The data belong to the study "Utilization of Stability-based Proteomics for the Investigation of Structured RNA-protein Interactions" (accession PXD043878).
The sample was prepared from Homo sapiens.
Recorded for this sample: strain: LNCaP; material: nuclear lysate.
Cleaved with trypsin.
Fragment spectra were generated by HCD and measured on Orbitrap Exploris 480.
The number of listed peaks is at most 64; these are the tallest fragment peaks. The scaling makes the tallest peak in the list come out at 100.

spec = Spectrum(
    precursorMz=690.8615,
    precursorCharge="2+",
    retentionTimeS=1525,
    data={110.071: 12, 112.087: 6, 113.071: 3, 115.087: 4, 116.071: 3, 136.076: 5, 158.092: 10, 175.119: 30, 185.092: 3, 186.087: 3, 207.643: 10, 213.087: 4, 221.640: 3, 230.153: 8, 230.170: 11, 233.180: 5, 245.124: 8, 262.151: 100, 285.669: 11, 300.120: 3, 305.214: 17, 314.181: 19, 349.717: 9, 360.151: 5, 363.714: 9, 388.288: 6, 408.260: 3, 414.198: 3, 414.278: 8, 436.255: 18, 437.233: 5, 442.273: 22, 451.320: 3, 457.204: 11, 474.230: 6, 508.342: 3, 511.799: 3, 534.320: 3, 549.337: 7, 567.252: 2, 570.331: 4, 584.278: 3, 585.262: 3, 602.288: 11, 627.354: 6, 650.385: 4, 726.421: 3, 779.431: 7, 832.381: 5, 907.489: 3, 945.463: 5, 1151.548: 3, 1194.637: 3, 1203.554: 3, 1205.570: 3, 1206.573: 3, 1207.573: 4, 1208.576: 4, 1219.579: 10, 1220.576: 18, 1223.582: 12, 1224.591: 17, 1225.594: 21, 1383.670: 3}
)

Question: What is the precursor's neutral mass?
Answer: Multiplying (m/z − 1.00728) by 2 gives a neutral mass of 1379.708 Da.

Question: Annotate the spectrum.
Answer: y1 = 175.12, y2 = 262.15, y4 = 474.23, y5 = 602.29, y7 = 832.38, y8 = 945.46, b1 = 436.26, b2 = 549.34, b3 = 650.39, b4 = 779.43, b5 = 907.49, y1-NH3 = 158.09, y2-NH3 = 245.12, y3-NH3 = 360.15, y4-NH3 = 457.20, y5-H2O = 584.28, y5-NH3 = 585.26, a1 = 408.26, int(PD-CO) = 185.09, int(PD) = 213.09, int(PDS) = 300.12, imm(R-NH3) = 112.09, whole tag = 305.21

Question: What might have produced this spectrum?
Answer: {"[+304.2071]-MITEQPDSR": "99%"}

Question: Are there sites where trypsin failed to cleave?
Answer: Missed sites: 0.